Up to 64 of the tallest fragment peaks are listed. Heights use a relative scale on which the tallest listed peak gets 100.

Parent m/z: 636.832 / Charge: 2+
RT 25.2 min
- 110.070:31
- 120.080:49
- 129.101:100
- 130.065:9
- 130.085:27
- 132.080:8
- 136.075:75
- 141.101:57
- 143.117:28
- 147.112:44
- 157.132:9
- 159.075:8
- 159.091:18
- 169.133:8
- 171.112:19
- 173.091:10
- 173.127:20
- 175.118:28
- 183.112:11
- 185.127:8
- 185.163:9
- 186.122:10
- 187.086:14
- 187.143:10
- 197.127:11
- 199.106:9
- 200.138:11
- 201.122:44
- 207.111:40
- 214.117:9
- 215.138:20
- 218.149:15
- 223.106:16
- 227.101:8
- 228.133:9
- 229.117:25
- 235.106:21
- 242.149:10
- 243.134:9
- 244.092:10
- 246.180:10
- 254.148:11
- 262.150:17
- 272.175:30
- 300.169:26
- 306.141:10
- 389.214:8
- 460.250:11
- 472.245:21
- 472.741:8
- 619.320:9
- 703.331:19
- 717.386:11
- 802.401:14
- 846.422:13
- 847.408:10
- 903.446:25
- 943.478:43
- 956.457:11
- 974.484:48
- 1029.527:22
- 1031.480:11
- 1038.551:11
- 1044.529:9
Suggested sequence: SFADEHVIGVAK (uncertain)
Matched peaks: 110.070: H immonium; 120.080: F immonium; 129.101: y1-H2O; 130.085: y1-NH3; 147.112: y1; 200.138: y2-H2O; 201.122: y2-NH3; 207.111: a2; 218.149: y2; 228.133: internal GVA; 235.106: b2; 306.141: b3; 1038.551: y10

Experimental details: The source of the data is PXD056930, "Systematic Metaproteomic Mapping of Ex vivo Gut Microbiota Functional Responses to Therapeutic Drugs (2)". Experimental condition: organism: human gut metagenome; material: feces (ex vivo cultured gut microbiota). Proteins were proteolysed with trypsin. Instrument: Orbitrap Exploris 480; fragmentation: HCD.